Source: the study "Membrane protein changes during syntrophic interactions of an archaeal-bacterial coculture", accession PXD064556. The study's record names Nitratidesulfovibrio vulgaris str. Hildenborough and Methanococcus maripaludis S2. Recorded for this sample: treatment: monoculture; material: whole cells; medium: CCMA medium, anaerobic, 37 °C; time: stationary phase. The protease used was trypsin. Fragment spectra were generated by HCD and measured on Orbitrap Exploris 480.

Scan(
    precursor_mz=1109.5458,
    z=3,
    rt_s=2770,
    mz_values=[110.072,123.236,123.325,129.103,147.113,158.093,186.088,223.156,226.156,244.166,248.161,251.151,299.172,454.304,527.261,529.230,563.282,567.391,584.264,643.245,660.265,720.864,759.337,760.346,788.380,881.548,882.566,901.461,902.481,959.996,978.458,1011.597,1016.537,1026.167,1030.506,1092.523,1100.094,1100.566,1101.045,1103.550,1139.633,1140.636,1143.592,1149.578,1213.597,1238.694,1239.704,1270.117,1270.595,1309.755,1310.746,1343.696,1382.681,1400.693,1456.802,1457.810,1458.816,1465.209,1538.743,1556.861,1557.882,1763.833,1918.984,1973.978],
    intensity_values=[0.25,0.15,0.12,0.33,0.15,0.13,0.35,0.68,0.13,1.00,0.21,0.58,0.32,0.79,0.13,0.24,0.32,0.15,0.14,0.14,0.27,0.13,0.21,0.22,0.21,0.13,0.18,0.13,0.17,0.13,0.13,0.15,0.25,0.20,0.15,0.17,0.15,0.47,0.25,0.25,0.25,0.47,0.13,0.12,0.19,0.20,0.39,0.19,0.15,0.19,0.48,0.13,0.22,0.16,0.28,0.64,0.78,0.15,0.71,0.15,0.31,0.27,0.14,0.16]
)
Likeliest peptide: HIFENFIEIKNAEWDSFRTAVTDWETK
Match confidence: probable
Theoretical neutral mass: 3325.6044 Da
Mass error: +3.4 ppm
Cleavages seen: 12 of 26
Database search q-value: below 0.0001
Taxon: Methanococcus maripaludis
Measured neutral mass: 3325.616 Da
Stretches of unproven order: H1-I2, N5-F6, K10-D15, F17-D23, W24-E25
Ions assigned:
147.113 → y1
248.161 → y2
563.282 → y4
720.864 → y12(2+)
1092.523 → y18(2+)
1213.597 → y20(2+)
1270.117 → y21(2+)
1400.693 → y23(2+)
1465.209 → y24(2+)
1538.743 → y25(2+)
1026.167 → y25(3+)
251.151 → b2
527.261 → b4
788.380 → b6
901.461 → b7
1030.506 → b8
1143.592 → b9
1973.978 → b16
1382.681 → b23(2+)
129.103 → y1-18
978.458 → b16-18(2+)
223.156 → a2
1103.550 → parent-18(3+)
110.072 → imm. H